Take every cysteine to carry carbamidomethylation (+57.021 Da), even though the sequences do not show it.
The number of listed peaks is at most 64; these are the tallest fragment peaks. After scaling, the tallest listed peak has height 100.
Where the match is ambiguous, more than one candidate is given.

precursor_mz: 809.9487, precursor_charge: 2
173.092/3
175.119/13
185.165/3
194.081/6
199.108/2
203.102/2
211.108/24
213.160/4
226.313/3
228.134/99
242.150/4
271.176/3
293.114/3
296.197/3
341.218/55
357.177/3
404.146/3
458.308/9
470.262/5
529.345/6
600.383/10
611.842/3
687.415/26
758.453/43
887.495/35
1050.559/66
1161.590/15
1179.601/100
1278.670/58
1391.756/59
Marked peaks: {"y1 +R": 175.119, "y4 +GLI": 458.308, "y5 +A": 529.345, "y6 +A": 600.383, "y7 +S": 687.415, "y8 +A": 758.453, "y9 +E": 887.495, "y10 +Y": 1050.559, "y11 +E": 1179.601, "y12 +V": 1278.670, "y13 +L": 1391.756, "b2 +VQ": 228.134, "b3 +L": 341.218, "y2-NH3": 271.176, "b2-NH3": 211.108, "int LV-CO": 185.165, "int LV": 213.160, "int QL": 242.150, "int EY": 293.114, "int QLVE": 470.262}
Hits:
1. VQLVEYEASAAGLIR: fairly confident
PTMs: none
Molecular formula: C72H119N19O23
Precursor error: +6.3 ppm
Explained intensity: 93%
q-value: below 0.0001
Protein: Dipeptidyl peptidase 3 (Dpp3, Q99KK7)
Organism: Mus musculus
Observed mass: 1617.883 Da

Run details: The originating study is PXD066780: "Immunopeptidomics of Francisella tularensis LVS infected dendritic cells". Measurement was carried out with no protease digestion. Acquired on Q Exactive.